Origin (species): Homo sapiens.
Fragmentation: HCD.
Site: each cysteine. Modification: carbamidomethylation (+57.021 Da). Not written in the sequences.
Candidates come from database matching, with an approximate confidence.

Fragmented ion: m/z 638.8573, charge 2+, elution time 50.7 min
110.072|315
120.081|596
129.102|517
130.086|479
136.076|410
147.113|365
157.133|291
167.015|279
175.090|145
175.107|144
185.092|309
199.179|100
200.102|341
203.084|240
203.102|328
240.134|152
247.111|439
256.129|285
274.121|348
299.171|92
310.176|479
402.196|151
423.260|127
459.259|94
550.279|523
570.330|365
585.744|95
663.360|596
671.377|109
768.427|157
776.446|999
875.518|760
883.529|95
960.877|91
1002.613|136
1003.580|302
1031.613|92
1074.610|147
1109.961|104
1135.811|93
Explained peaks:
m/z 247.111: y(2) +PM
m/z 550.279: y(4) +RF
m/z 663.360: y(5) +I
m/z 776.446: y(6) +L
m/z 875.518: y(7) +V
m/z 1003.580: y(8) +Q
m/z 1074.610: y(9) +A
m/z 203.102: b(2) +TT
m/z 402.196: b(4) +AQ
m/z 883.529: b(8)
m/z 185.092: b(2)-H2O
m/z 256.129: b(3)-H2O
m/z 175.107: a(2)
m/z 200.102: internal AQ
m/z 299.171: internal AQV
m/z 120.081: imm(F)
Leading candidate: TTAQVLIRFPM [firm]
Modifications: none; Formula: C58H97N15O15S; Error: -0.7 ppm; Explained intensity: 52%; Residues whose order the peaks leave open: P10-M11